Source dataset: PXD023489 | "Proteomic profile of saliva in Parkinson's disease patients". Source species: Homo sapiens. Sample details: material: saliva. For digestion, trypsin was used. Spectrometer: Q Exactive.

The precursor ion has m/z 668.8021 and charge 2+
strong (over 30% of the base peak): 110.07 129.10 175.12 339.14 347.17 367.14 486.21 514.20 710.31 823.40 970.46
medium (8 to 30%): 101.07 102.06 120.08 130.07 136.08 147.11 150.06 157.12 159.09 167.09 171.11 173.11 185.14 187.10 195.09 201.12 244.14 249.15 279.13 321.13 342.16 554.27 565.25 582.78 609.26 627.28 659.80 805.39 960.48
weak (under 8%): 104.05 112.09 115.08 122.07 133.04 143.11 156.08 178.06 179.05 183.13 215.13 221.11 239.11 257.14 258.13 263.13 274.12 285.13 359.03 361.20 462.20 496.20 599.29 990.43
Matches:
* GDGHFITFDGDR, near certain, 99%
Modified residues: none | Chemical formula: C58H81N17O20 | Calculated mass: 1335.5844 Da | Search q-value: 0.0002 | Peptide ends: one end was not made by the enzyme | Residues whose order the peaks leave open: G1-D2, G10-D11
Peak assignments:
110.07	imm. H
112.09	imm. R-NH3
120.08	imm. F
167.09	GH-CO internal
175.12	y1
195.09	GH internal
257.14	HF-CO internal
285.13	HF internal
339.14	a4
342.16	GHF internal
347.17	y3
367.14	b4
462.20	y4
486.21	a5
496.20	b5-H2O
514.20	b5
554.27	y9 2+
582.78	y10 2+
599.29	a6
609.26	y5
627.28	b6
659.80	p-H2O 2+
710.31	y6
823.40	y7
970.46	y8
990.43	b9